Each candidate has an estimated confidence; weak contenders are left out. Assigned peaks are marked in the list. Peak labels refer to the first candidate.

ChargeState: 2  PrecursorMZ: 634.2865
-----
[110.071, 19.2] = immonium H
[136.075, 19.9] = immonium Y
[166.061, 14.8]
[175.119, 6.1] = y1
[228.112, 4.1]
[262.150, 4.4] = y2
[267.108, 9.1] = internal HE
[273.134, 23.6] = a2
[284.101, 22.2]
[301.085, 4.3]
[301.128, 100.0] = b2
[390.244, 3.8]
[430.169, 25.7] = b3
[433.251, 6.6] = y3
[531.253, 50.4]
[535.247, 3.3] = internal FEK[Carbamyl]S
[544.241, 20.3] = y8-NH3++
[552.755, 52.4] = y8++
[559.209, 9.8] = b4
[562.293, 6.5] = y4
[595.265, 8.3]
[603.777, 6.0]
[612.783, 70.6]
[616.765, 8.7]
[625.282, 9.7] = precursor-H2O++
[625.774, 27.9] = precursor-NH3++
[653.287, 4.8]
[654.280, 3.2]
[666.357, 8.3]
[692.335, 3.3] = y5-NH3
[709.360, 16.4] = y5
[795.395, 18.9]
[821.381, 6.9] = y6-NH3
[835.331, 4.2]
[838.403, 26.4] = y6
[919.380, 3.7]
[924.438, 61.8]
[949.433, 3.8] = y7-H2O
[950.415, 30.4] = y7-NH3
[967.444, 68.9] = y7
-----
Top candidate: YHEEFEK[Carbamyl]SR (probable, 90%)
Mods: carbamylation on K7
Formula: C55H78N16O19
Monoisotopic mass: 1266.5629 Da
Precursor error: -3.5 ppm
Explained intensity: 63%
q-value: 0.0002
Source protein: LIM and SH3 domain protein 1 (LASP1, Q14847)

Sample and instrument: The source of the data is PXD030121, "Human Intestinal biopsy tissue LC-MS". This one is from Homo sapiens. Sample details: material: colon biopsy tissue; clinical group: severe ulcerative colitis; treatment: none (no infliximab history). Cleaved with trypsin. Mass spectrometer Orbitrap Exploris 480, fragmentation HCD.